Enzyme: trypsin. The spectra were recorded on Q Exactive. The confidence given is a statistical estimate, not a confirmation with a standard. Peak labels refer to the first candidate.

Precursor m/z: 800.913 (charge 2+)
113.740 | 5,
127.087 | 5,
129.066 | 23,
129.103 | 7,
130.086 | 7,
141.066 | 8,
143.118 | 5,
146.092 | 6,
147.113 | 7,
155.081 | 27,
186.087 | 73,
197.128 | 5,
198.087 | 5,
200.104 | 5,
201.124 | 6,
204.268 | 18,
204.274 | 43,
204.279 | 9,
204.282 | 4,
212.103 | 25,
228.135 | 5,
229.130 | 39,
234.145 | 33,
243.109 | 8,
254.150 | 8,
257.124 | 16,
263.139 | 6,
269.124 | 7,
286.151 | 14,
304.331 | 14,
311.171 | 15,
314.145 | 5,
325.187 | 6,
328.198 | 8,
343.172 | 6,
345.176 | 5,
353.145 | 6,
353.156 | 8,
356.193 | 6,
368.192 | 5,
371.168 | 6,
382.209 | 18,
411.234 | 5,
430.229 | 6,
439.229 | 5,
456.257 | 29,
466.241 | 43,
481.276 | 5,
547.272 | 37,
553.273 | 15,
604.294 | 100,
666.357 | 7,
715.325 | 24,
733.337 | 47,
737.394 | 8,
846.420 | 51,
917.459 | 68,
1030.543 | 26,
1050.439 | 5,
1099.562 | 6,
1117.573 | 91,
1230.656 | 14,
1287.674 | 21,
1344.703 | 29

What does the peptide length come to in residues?
Peptide length = 18 residues.

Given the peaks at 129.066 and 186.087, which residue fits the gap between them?
It works out to 57.021, which fits glycine (G) (residue mass 57.021).

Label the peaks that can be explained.
y1 +K: 147.113
y2 +S: 234.145
y5 +PSE: 547.272
y6 +G: 604.294
y7 +E: 733.337
y8 +I: 846.420
y9 +A: 917.459
y10 +L: 1030.543
y11 +S: 1117.573
y12 +L: 1230.656
y13 +G: 1287.674
y14 +G: 1344.703
b2 +GA: 129.066
b3 +G: 186.087
b4 +A: 257.124
b5 +G: 314.145
b6 +G: 371.168
y1-18: 129.103
y1-17: 130.086
y3-18: 345.176
y7-18: 715.325
y11-18: 1099.562
b6-18: 353.156
b7-18: 466.241
b8-18: 553.273
b9-18: 666.357
b10-18: 737.394
a4: 229.130
a5: 286.151
a6: 343.172
int(GP-28): 127.087
int(GP): 155.081
int(AGA): 200.104
int(LS): 201.124
int(GGL): 228.135
int(GAGG): 243.109

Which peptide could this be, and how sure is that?
GAGAGGLSLAIEGPSESK
Match probability: 99%

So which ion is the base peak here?
m/z 604.294: y6, the last 6 residues (GPSESK), charge 1+.

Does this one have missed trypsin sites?
No.